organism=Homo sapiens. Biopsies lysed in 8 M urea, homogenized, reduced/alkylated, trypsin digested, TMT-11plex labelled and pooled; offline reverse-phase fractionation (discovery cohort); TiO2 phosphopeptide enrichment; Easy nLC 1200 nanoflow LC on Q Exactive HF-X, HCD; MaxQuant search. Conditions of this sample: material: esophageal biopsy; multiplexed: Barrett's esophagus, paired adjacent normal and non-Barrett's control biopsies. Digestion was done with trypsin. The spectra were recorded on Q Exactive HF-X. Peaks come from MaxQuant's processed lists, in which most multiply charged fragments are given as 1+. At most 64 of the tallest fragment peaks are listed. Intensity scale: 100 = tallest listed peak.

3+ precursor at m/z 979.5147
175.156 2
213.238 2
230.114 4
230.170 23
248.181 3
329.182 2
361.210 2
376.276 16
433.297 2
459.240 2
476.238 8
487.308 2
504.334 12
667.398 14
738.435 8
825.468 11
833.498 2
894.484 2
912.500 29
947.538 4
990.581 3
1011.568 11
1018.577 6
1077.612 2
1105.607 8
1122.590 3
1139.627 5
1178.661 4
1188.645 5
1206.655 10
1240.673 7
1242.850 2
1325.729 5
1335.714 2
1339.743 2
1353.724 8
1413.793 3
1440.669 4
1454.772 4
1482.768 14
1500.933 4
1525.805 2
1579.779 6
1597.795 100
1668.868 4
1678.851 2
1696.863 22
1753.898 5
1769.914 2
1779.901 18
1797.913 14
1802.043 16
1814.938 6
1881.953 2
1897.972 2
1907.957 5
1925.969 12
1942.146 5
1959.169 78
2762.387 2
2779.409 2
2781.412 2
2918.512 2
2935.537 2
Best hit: [+229.1629]-MDK[+229.1629]NASTFEDVTQVSSAYQK[+229.1629], high, 99%
Modifications: a TMT 6/10/11-plex tag on the N-terminus, a TMT 6/10/11-plex tag on K3 and a TMT 6/10/11-plex tag on K20; Mass error: +0.6 ppm; Protein match: Src substrate cortactin (CTTN, Q14247); Observed mass: 2935.522 Da; Order not fixed by the main ion series: none
Assigned peaks:
* 1597.795 = b10
* 912.500 = y6
* 230.170 = intact tag
* 1696.863 = b11
* 1779.901 = b12-18
* 376.276 = y1
* 1482.768 = b9
* 667.398 = y3
* 1797.913 = b12
* 1925.969 = b13
* 504.334 = y2
* 825.468 = y5
* 1011.568 = y7
* 1206.655 = b7
* 738.435 = y4
* 1353.724 = b8
* 1105.607 = b6
* 476.238 = b2
* 1240.673 = y9
* 1018.577 = b5
* 1579.779 = b10-18
* 1907.957 = b13-18
* 1139.627 = y8
* 1325.729 = a8
* 1188.645 = b7-18
* 1454.772 = y11
* 230.114 = internal TQ
* 1668.868 = a11
* 947.538 = b4
* 1178.661 = a7
* 990.581 = a5
* 1122.590 = y8-17
* 1897.972 = a13
* 1769.914 = a12
* 487.308 = y2-17
* 1339.743 = y10
* 1678.851 = b11-18
* 329.182 = internal VTQ
* 1335.714 = b8-18
* 1077.612 = a6
* 361.210 = b1
* 894.484 = y6-18
* 833.498 = b3